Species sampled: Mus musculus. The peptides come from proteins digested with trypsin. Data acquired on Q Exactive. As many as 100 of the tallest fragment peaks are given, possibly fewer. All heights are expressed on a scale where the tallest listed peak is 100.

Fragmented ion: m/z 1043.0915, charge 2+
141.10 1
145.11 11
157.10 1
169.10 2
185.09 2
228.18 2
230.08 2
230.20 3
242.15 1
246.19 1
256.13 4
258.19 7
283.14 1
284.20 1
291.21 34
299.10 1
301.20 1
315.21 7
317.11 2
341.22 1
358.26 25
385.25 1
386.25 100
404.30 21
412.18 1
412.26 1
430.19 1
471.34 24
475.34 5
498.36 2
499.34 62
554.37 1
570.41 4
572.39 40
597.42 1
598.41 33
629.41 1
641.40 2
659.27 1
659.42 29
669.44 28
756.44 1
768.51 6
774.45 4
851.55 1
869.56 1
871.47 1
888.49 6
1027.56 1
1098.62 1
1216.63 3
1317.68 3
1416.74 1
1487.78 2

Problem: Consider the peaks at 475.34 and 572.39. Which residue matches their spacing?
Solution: Spacing 97.05 -> proline (P), residue mass 97.05.

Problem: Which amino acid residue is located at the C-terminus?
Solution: Lysine (K).

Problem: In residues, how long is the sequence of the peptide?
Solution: It has 19 residues.

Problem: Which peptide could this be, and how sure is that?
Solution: [iTRAQ4plex]-LGAIVAVTGDGVNDSPALK[iTRAQ4plex]
Estimated probability: 0.99

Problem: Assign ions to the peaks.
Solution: 291.21: y(1), 404.30: y(2), 475.34: y(3), 572.39: y(4), 659.42: y(5), 774.45: y(6), 888.49: y(7), 1216.63: y(11), 1317.68: y(12), 1416.74: y(13), 1487.78: y(14), 258.19: b(1), 315.21: b(2), 386.25: b(3), 499.34: b(4), 598.41: b(5), 669.44: b(6), 768.51: b(7), 869.56: b(8), 1098.62: b(11), 756.44: y(6)-18, 871.47: y(7)-17, 1027.56: y(9)-17, 851.55: b(8)-18, 230.20: a(1), 358.26: a(3), 471.34: a(4), 570.41: a(5), 141.10: int PA-28, 157.10: int GV, 169.10: int PA, 185.09: int SP, 230.08: int ND, 242.15: int GAI, 256.13: int SPA, 284.20: int AIV, 299.10: int NDS-18, 317.11: int NDS, 341.22: int GAIV, 145.11: tag ion

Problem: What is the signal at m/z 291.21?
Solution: The signal at m/z 291.21 is annotated y(1): the last residue (K), charge 1+.